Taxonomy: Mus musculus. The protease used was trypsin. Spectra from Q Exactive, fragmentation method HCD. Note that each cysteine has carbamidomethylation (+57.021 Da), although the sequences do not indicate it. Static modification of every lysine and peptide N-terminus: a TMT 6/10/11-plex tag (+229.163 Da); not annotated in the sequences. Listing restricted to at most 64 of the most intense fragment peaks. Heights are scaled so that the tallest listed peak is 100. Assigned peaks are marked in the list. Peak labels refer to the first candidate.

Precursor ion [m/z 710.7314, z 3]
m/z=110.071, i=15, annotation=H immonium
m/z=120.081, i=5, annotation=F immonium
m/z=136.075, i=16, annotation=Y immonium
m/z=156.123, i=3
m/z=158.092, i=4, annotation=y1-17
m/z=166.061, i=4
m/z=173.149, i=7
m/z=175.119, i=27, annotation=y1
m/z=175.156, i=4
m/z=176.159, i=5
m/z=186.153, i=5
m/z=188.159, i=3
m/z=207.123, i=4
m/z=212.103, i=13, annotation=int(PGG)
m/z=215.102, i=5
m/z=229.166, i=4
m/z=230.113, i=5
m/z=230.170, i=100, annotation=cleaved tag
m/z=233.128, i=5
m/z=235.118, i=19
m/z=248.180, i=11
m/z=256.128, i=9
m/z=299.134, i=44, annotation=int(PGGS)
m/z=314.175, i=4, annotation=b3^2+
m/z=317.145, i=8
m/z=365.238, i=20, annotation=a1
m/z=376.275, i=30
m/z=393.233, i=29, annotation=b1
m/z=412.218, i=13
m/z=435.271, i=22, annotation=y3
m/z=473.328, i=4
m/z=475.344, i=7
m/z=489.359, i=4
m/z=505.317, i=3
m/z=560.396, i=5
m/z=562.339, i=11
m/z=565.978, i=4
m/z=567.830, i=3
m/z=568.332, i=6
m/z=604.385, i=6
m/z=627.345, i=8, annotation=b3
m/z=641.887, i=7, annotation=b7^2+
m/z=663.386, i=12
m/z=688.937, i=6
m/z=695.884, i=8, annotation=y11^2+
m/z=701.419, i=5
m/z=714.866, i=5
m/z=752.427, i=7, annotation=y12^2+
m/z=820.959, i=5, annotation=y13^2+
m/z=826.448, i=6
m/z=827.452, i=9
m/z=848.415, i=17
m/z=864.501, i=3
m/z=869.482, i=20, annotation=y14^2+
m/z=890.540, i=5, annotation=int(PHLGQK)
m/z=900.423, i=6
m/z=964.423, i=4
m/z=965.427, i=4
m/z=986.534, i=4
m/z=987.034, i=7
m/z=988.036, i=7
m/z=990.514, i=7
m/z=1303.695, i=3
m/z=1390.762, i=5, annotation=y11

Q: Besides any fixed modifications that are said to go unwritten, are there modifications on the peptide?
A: No modification to report.

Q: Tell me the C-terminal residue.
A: That is arginine (R).

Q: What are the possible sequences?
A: YPHLGQKPGGSDFLR
Reliability: 99%
Close rivals: nothing close